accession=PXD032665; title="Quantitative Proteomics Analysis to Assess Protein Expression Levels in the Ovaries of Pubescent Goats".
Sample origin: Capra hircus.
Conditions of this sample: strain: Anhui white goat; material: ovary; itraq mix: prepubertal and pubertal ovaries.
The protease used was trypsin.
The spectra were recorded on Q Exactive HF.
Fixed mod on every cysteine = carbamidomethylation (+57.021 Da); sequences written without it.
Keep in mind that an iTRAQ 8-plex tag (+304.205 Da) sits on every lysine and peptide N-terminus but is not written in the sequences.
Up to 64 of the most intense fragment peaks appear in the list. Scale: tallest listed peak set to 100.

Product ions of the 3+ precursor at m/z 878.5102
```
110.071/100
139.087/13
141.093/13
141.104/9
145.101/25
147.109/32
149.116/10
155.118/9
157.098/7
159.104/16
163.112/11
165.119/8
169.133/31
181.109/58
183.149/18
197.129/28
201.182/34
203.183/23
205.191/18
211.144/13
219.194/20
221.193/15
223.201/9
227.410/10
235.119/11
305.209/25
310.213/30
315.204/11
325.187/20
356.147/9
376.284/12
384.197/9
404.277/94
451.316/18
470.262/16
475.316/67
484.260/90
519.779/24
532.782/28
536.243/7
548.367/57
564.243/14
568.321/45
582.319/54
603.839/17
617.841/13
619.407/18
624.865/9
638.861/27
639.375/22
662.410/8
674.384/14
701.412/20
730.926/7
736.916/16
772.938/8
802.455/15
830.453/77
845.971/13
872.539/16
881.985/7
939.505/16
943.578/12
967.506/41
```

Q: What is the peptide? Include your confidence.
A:
- VAPEEHPVLLTEAPLNPKA [high, 99%]

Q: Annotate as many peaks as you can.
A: 110.071 Imm-H, 169.133 internal-PV-CO, 183.149 internal-PL-CO, 197.129 internal-PV, 211.144 internal-PL, 235.119 internal-HP, 305.209 tag ion, 310.213 internal-PVL, 325.187 internal-PLN, 376.284 a1, 404.277 b1, 475.316 b2, 484.260 b6++, 532.782 b7++, 582.319 b8++, 619.407 y3, 638.861 b9++, 701.412 b4, 736.916 b11-H2O++, 802.455 a5, 830.453 b5, 845.971 b13++, 943.578 y6, 967.506 b6